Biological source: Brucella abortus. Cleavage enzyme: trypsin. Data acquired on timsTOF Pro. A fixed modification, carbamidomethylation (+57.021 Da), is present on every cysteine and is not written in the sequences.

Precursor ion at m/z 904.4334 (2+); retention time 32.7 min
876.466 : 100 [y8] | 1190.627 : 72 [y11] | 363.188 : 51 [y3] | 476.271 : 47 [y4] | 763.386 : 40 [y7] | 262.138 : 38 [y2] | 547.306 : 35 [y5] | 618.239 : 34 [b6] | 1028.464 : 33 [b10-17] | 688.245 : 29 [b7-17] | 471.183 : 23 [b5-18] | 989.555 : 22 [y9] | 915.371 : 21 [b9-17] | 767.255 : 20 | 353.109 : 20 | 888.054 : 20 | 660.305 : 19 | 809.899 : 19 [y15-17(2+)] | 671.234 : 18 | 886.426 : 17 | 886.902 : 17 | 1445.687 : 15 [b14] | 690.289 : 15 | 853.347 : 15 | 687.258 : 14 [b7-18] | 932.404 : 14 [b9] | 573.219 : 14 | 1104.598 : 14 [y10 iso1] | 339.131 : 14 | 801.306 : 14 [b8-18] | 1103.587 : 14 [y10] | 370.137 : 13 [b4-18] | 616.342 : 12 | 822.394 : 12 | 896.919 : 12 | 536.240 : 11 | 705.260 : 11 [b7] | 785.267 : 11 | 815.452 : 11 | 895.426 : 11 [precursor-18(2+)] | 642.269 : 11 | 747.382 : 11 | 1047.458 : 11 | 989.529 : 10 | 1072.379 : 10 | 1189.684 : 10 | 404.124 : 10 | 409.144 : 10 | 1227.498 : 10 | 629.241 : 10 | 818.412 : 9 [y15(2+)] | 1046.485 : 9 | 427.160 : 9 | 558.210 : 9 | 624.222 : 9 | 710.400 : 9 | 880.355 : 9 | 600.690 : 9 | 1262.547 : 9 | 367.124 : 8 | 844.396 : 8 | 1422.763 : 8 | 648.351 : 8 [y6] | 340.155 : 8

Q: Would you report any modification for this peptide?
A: Yep: deamidation on N16.

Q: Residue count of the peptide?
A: 17 amino acid residues.

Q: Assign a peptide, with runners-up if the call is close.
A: GDTNTESNLIDTAITN(+0.98)K
Certainty: 0.85

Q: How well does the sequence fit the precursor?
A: That is an error of +2.2 ppm, since the calculated m/z is 904.4314.